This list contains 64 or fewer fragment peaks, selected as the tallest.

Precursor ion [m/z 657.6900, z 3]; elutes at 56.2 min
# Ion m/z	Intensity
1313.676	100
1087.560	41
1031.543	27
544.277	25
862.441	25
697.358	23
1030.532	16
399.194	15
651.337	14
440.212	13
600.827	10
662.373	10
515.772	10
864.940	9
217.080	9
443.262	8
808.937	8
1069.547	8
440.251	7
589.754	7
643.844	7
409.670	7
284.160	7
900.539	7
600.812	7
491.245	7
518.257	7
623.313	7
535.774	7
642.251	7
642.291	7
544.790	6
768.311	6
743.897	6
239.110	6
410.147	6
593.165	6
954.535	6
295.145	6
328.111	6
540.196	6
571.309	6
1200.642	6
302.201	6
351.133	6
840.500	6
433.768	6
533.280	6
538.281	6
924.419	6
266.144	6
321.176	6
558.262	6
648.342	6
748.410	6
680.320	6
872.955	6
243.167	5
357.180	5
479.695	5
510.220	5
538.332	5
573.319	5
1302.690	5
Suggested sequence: LLQDTVTLGPANSYHTLK [90%]
Modifications: none; Elemental formula: C88H143N23O28; Monoisotopic mass: 1970.0473 Da; Mass error: +0.4 ppm; Cleavages seen: 8 of 17; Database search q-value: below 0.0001; Observed mass: 1970.048 Da; Residues whose order the peaks leave open: Q3-T5, P10-A11, S13-K18
Fragment assignments: {"243.167": "y2-NH3", "357.180": "int. LQD", "515.772": "y9(2+)", "535.774": "y10-NH3(2+)", "544.277": "y10(2+)", "571.309": "b5", "600.827": "y11(2+)", "651.337": "y12(2+)", "748.410": "y6", "862.441": "y7", "872.955": "y16(2+)", "1030.532": "y9", "1069.547": "y10-H2O", "1087.560": "y10", "1200.642": "y11"}

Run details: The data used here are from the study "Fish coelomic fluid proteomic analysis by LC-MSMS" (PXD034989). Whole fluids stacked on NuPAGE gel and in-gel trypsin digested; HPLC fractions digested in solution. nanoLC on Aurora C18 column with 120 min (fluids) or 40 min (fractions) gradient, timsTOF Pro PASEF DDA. Digestion of the proteins employed trypsin. The peptides were measured on timsTOF Pro.